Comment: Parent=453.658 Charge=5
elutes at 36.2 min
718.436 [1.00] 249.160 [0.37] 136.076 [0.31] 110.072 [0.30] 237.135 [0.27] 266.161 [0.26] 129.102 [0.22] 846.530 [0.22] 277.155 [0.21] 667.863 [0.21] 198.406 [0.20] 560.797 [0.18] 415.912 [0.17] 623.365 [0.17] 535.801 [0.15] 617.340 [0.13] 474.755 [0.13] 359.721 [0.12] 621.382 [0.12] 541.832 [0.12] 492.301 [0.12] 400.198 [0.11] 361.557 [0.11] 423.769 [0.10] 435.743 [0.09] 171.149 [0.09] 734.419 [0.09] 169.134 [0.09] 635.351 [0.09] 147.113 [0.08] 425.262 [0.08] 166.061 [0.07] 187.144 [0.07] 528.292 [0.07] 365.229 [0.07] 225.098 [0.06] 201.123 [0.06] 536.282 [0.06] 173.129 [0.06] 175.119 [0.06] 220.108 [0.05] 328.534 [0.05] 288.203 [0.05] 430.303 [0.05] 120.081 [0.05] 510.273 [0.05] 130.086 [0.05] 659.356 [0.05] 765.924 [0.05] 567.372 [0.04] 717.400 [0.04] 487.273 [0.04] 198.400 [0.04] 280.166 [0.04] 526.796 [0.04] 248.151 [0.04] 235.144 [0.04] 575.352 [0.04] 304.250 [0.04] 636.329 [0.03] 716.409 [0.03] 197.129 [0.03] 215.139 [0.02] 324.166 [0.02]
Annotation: 175.119 y1, 288.203 y2, 425.262 y3, 621.382 y5, 718.436 y6, 359.721 y6²⁺, 846.530 y7, 423.769 y7²⁺, 492.301 y8²⁺, 328.534 y8³⁺, 541.832 y9²⁺, 361.557 y9³⁺, 623.365 y10²⁺, 415.912 y10³⁺, 510.273 b8²⁺, 169.134 int PV-CO, 197.129 int PV, 237.135 int VH, 249.160 int IY-CO, 266.161 int HK, 277.155 int IY, 365.229 int VHK, 400.198 int YVH, 528.292 int YVHK, 110.072 immonium H, 120.081 immonium F, 136.076 immonium Y
Proposed sequence: (carb)-YPLERGFIYVHKPPVHIR
ID confidence: near certain, 99%
PTMs: carbamylation on the N-terminus
Elemental formula: C108H162N30O24
Protein: FACT complex subunit SSRP1 (SSRP1, Q08945)
Precursor neutral mass: 2263.254 Da

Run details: The sample was sourced from Homo sapiens. How were the ions fragmented? By HCD.